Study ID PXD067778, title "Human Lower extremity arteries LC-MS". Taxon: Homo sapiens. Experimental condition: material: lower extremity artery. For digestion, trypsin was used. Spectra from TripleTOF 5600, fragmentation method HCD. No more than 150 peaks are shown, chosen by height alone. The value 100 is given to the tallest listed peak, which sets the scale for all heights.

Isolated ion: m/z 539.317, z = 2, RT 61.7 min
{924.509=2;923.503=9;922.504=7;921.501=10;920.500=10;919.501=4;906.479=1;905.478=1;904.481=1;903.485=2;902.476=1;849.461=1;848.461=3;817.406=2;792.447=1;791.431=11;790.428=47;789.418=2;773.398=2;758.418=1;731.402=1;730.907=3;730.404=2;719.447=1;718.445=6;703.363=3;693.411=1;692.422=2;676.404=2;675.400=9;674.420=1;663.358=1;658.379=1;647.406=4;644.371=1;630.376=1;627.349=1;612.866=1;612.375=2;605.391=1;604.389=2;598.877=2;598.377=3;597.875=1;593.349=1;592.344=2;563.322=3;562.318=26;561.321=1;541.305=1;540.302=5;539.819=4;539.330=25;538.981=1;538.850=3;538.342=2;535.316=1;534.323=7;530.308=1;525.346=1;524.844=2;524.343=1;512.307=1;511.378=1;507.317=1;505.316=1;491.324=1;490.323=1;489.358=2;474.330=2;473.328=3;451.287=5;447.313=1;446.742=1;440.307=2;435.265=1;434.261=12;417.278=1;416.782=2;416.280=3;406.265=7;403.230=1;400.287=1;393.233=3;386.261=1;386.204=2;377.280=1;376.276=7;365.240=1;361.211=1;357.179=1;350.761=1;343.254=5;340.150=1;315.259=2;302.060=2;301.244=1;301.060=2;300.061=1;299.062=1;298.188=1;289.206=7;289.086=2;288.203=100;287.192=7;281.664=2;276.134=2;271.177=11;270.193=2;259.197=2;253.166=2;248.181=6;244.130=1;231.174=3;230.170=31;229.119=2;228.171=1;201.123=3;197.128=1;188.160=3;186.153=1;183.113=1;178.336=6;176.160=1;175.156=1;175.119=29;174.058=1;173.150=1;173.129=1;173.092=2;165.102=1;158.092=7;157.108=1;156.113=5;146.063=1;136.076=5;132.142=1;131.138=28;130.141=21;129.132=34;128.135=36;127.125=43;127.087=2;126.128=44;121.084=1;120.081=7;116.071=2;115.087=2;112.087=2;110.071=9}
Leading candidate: (tmt)-GFQLDLR
How sure: secure
Could also be: none close
Modifications: a TMT 6/10/11-plex tag on the N-terminus; Monoisotopic mass: 1076.6181 Da; Intensity explained: 68%; Backbone bonds with an ion: 6 of 6; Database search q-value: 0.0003; Precursor neutral mass: 1076.619 Da; Residues the ladder does not order: none
Assigned peaks:
- y1, 175.12
- y2, 288.20
- y3, 403.23
- y5, 644.37
- b1, 287.19
- b2, 434.26
- b3, 562.32
- b4, 675.40
- b5, 790.43
- y1-H2O, 157.11
- y1-NH3, 158.09
- y2-H2O, 270.19
- y2-NH3, 271.18
- y3-NH3, 386.20
- y5-NH3, 627.35
- b4-NH3, 658.38
- b5-NH3, 773.40
- a1, 259.20
- a2, 406.27
- a3, 534.32
- a4, 647.41
- precursor-H2O++, 530.31
- internal LD-CO, 201.12
- internal LD, 229.12
- internal FQ, 276.13
- internal QLD, 357.18
- imm R-NH3, 112.09
- imm F, 120.08
- whole tag, 230.17
- tag reporter, 126.13
- tag reporter, 127.13
- tag reporter, 128.14
- tag reporter, 129.13
- tag reporter, 130.14
- tag reporter, 131.14
- imm F isotope, 121.08
- tag reporter isotope, 132.14
- whole tag isotope, 231.17
- y2 isotope, 289.21
- b2 isotope, 435.27
- b3 isotope, 563.32
- b4 isotope, 676.40
- b5 isotope, 791.43